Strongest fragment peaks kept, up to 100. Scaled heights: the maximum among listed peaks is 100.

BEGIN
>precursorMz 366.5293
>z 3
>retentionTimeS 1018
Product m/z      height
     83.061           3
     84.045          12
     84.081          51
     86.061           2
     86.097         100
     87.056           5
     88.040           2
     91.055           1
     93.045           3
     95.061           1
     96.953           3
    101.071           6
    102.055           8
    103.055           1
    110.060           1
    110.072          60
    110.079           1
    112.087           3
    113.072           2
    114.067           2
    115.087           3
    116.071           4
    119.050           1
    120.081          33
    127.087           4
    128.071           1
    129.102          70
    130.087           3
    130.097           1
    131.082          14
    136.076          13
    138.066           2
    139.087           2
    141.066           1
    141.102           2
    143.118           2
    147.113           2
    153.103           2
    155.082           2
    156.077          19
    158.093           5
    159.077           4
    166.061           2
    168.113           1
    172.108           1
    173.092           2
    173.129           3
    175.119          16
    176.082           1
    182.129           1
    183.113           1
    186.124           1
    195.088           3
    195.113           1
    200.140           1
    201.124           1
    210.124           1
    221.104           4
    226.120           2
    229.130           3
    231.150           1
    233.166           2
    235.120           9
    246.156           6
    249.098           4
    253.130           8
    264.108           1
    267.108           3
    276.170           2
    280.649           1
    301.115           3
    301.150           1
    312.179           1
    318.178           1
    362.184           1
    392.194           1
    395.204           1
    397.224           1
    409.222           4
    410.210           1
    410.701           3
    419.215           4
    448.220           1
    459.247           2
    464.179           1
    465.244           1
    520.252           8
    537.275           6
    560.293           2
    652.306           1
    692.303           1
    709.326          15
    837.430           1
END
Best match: LFKGDQYAR
Confidence: secure, 99%
Elemental formula: C50H76N14O14
Intensity explained: 50%
Bonds covered: 7 of 8
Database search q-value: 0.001
Neutral mass: 1096.566 Da
Specificity: one end was not made by the enzyme
Ions assigned: 84.045 = Q-NH3 immonium | 84.081 = K-NH3 immonium | 86.097 = L/I immonium | 88.040 = D immonium | 101.071 = Q immonium | 112.087 = R-NH3 immonium | 120.081 = F immonium | 136.076 = Y immonium | 158.093 = y1-NH3+ | 175.119 = y1+ | 186.124 = b3-H2O++ | 229.130 = y2-NH3+ | 233.166 = a2+ | 246.156 = y2+ | 301.115 = internal GDQ | 301.150 = internal KGD | 392.194 = y3-NH3+ | 409.222 = y3+ | 410.210 = y7-H2O++ | 410.701 = y7-NH3++ | 419.215 = y7++ | 448.220 = internal FKGD | 464.179 = internal GDQY | 520.252 = y4-NH3+ | 537.275 = y4+ | 652.306 = y5+ | 692.303 = y6-NH3+ | 709.326 = y6+ | 837.430 = y7+

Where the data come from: Digestion of the proteins employed trypsin. The peptide ions were fragmented by HCD.